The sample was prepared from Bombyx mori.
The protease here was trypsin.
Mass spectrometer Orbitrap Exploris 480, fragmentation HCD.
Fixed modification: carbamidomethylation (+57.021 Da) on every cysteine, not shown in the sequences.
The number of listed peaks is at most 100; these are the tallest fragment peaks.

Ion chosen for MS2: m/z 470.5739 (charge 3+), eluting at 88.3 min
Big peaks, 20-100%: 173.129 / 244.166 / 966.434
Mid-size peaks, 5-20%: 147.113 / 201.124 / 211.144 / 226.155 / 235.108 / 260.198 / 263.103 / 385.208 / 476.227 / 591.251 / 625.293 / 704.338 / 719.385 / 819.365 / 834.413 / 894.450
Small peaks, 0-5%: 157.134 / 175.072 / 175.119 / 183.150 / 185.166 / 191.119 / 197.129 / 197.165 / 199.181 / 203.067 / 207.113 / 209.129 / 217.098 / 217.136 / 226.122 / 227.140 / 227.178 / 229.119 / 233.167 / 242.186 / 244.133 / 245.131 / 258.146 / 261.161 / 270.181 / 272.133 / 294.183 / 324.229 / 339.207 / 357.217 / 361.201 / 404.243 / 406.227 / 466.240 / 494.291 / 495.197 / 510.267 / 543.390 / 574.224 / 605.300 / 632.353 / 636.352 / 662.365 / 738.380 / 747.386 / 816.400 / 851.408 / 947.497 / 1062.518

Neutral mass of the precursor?
From (m/z − 1.00728) × 3 we get 1408.700 Da.

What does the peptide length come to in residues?
Residues: 12.

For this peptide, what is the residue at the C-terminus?
That is lysine (K).

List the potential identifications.
SIFDIDGFRDPK
Confidence in the match: high, 99%
Runners-up: none found

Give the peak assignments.
147.113  y1
173.129  a2
201.124  b2
226.155  y2-H2O
227.140  y2-NH3
229.119  internal DI
233.167  internal IF-CO
235.108  internal FD-CO
244.166  y2
261.161  internal IF
263.103  internal FD
361.201  internal GFR
476.227  internal DGFR
605.300  y10++
662.365  y5
719.385  y6
816.400  y7-H2O
834.413  y7
947.497  y8
1062.518  y9

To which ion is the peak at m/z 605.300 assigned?
The peak at m/z 605.300 is assigned to y10++, which represents the last 10 residues (FDIDGFRDPK), charge 2+.

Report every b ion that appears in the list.
b2.

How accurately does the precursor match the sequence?
Calculated m/z: 470.5735; error: +0.8 ppm.

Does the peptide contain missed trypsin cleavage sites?
Yes, 1; the enzyme did not cut after R9.